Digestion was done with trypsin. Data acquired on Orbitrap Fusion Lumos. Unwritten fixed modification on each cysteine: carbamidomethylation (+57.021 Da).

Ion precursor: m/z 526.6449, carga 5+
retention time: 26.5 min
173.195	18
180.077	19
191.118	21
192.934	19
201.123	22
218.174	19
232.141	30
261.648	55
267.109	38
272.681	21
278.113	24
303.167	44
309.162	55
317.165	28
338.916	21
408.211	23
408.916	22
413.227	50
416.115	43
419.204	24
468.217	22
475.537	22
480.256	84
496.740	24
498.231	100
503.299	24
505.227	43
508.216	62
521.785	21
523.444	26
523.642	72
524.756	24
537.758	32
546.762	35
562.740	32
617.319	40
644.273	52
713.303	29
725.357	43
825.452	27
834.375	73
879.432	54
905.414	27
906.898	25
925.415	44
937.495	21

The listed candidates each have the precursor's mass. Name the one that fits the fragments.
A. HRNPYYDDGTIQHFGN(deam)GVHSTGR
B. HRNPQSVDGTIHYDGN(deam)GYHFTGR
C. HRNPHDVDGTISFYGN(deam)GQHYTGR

Answer: B
The counts of b and y ions that match are 2 for A, 13 for B and 2 for C.

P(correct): 0.95
Annotation: {"232.141": "y2+", "309.162": "y5++", "317.165": "b5++", "408.211": "b3+", "419.204": "y7++", "475.537": "y12+++", "480.256": "y4+", "505.227": "y9++", "537.758": "b10-H2O++", "546.762": "b10++", "562.740": "y10++", "617.319": "y5+", "644.273": "y11++", "925.415": "b17++"}